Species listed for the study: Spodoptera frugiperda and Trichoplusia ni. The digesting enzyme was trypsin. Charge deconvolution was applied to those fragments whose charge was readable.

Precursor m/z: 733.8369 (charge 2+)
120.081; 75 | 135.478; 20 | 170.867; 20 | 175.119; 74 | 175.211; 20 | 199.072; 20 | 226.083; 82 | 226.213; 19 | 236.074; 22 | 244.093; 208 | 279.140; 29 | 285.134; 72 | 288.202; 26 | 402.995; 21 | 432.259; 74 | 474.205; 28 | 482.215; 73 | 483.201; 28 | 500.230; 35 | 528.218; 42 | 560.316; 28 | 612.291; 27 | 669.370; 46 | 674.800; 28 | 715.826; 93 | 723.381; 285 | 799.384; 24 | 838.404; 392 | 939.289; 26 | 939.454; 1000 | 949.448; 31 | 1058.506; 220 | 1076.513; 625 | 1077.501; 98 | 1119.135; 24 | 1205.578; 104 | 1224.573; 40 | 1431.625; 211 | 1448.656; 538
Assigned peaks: 175.119 [y1 +R], 288.202 [y2 +L], 432.259 [y4 +GS], 560.316 [y5 +Q], 723.381 [y6 +Y], 838.404 [y7 +D], 939.454 [y8 +T], 1076.513 [y9 +H], 612.291 [y10++ +F], 244.093 [b2 +EN], 528.218 [b4 +FH], 1058.506 [y9-H2O], 1205.578 [y10-H2O], 226.083 [b2-H2O], 285.134 [internal FH], 120.081 [F immonium]
Likeliest peptide: ENFHTDYQGSLR
Assignment confidence: 0.99
Modified residues: none | Chemical formula: C63H91N19O22 | Theoretical neutral mass: 1465.6586 Da | Precursor error: +0.4 ppm | Bonds covered: 9 of 11 | Precursor neutral mass: 1465.659 Da | Order not fixed by the main ion series: E1-N2, G9-S10